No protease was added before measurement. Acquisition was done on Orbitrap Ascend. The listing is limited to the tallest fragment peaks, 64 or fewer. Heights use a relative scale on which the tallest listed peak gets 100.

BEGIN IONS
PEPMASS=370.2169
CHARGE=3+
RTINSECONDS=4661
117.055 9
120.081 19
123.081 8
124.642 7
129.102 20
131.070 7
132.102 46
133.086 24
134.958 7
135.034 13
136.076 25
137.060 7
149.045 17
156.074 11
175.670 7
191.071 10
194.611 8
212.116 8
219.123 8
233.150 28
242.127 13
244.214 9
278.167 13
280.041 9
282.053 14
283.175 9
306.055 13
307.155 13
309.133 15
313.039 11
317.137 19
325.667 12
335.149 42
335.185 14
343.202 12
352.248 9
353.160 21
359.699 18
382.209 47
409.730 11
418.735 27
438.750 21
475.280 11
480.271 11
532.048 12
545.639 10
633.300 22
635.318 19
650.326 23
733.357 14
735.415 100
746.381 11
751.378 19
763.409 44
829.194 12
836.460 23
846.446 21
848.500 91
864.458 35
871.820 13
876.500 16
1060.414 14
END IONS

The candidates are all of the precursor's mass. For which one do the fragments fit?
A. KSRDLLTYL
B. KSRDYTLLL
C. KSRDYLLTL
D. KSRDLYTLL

Option C, KSRDYLLTL. Totals of matched b and y ions: 1 for A, 5 for B, 8 for C and 4 for D.

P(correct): 98%
Fragment ions:
132.102	y1
136.076	imm Y
233.150	y2
325.667	b5(2+)
382.209	b6(2+)
438.750	b7(2+)
480.271	b8-H2O(2+)
633.300	b5-NH3
650.326	b5
735.415	a6
746.381	b6-NH3
763.409	b6
848.500	a7
876.500	b7